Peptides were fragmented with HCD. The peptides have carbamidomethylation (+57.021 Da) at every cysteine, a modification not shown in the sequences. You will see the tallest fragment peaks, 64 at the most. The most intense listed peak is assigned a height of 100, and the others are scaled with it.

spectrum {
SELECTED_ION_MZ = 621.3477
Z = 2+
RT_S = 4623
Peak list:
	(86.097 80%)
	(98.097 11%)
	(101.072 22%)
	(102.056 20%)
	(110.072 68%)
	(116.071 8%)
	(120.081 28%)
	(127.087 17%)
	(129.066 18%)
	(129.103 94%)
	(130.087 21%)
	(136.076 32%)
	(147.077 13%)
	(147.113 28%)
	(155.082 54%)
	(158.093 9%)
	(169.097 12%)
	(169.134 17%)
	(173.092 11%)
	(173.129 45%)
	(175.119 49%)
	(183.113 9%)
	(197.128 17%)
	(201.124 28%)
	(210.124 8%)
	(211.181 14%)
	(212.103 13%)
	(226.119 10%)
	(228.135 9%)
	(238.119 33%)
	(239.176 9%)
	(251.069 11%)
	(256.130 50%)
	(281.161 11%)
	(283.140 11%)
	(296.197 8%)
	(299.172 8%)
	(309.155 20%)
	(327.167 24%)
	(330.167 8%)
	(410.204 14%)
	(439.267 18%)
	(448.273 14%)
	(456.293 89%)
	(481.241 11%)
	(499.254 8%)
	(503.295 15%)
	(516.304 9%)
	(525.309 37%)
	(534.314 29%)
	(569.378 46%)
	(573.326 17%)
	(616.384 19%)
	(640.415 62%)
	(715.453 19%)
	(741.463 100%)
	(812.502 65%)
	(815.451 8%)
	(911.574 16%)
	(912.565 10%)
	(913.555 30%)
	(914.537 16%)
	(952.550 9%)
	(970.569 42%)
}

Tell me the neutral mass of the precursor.
Using (m/z − 1.00728) × 2, the mass is 1240.681 Da.

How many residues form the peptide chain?
Length: 13 residues.

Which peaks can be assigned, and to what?
y1 175.119, y4 456.293, y5 569.378, y6 640.415, y7 741.463, y8 812.502, y9 913.555, y10 970.569, y11²⁺ 534.314, y1-NH3 158.093, y4-NH3 439.267, y9-H2O²⁺ 448.273, y10-H2O 952.550, y11-H2O²⁺ 525.309, a2 147.077, internal-PG-CO 127.087, internal-PG 155.082, internal-PA 169.097, internal-TA 173.092, internal-PGT-H2O 238.119, internal-PGT 256.130, internal-PGTA 327.167, internal-PGTATA 499.254, immonium L/I 86.097

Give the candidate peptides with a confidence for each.
SSPGTATALPALR
Est. probability: 99%

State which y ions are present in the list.
y1, y4, y5, y6, y7, y8, y9, y10 and y11.